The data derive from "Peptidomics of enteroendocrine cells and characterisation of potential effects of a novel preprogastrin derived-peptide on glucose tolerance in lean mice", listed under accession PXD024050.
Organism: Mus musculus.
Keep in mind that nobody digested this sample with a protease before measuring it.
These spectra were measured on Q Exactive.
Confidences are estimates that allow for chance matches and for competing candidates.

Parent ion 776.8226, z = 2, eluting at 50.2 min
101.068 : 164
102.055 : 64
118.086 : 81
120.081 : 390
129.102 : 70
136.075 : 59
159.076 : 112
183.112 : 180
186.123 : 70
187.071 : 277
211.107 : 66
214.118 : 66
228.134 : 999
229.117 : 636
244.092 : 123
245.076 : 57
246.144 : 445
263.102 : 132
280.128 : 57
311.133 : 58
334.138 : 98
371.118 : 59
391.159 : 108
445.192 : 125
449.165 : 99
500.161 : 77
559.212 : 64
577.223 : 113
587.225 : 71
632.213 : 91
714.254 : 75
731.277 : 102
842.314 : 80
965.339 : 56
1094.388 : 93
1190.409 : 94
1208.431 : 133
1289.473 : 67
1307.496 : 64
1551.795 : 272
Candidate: GEFDQGSDEENVQV, confident, 99%
Modified residues: none; Formula: C63H93N17O29; Precursor error: -1.2 ppm; Bond coverage: 9 of 13; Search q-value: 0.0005; Protein: Chymotrypsinogen B (Ctrb1, Q9CR35); Position in protein: 87-100
Peak assignments: 102.055: E immonium; 118.086: y1; 120.081: F immonium; 159.076: a2; 186.123: int NV-CO; 187.071: b2; 214.118: int NV; 228.134: y2-H2O; 229.117: y2-NH3; 244.092: int DQ; 245.076: int DE; 246.144: y2; 263.102: int FD; 334.138: b3; 391.159: int FDQ; 449.165: b4; 559.212: b5-H2O; 577.223: b5; 965.339: b9; 1094.388: b10; 1190.409: b11-H2O; 1208.431: b11; 1307.496: b12